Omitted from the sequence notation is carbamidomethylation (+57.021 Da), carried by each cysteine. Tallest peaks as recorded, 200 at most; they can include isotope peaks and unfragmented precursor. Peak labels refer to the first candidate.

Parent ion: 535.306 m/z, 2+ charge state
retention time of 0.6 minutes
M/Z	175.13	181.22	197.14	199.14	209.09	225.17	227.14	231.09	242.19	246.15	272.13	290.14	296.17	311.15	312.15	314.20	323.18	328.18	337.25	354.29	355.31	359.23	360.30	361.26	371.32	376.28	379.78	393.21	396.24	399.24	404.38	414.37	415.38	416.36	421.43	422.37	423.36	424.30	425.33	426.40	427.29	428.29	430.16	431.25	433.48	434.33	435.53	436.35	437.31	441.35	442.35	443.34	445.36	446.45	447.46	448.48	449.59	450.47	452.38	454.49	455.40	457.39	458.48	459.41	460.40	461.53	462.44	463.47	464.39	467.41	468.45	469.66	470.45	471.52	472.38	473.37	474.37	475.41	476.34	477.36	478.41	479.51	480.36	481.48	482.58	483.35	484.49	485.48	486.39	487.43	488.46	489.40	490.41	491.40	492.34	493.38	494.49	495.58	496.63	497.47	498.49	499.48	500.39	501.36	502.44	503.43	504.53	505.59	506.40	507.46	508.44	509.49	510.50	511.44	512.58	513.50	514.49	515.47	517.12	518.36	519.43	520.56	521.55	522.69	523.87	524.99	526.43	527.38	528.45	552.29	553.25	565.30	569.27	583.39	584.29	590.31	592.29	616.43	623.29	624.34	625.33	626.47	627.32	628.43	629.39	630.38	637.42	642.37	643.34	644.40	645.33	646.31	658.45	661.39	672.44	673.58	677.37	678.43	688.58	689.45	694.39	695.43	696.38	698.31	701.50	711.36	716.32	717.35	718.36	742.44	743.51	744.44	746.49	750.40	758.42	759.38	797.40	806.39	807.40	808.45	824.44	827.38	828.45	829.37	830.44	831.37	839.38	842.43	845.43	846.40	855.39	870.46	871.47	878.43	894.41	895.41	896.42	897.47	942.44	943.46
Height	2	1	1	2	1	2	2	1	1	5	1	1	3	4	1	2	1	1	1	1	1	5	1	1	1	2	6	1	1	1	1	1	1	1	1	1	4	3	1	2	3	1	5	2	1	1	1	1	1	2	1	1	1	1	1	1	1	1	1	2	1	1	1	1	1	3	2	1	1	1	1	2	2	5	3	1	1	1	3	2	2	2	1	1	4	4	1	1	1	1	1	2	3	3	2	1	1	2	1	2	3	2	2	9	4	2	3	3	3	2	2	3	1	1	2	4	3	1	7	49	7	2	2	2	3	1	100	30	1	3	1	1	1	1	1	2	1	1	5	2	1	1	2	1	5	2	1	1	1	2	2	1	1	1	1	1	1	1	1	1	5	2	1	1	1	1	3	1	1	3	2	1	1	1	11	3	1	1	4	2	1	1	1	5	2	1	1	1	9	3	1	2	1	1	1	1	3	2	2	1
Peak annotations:
mz,ion
175.13,y1 +R
246.15,y2 +A
359.23,y3 +I
501.36,y5 +AA
629.39,y6 +Q
742.44,y7 +L
870.46,y8 +Q
311.15,b3-17
552.29,b5-17
623.29,b6-17
694.39,b7-17
807.40,b8-17
526.43,precursor-18(2+)
360.30,y3 iso1
502.44,y5 iso1
553.25,b5-17 iso1
624.34,b6-17 iso1
630.38,y6 iso1
695.43,b7-17 iso1
743.51,y7 iso1
808.45,b8-17 iso1
871.47,y8 iso1
Proposed sequence: QAQLQAAIAR (near certain, 99%)
Molecular formula: C45H80N16O14; Intensity explained: 30%; Measured neutral mass: 1068.597 Da; Residues the ladder does not order: Q1-A2

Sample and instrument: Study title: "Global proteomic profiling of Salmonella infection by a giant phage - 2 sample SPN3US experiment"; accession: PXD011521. Cleavage enzyme: trypsin. MS instrument: LTQ Orbitrap Velos. Fragment tolerance: 0.5 m/z.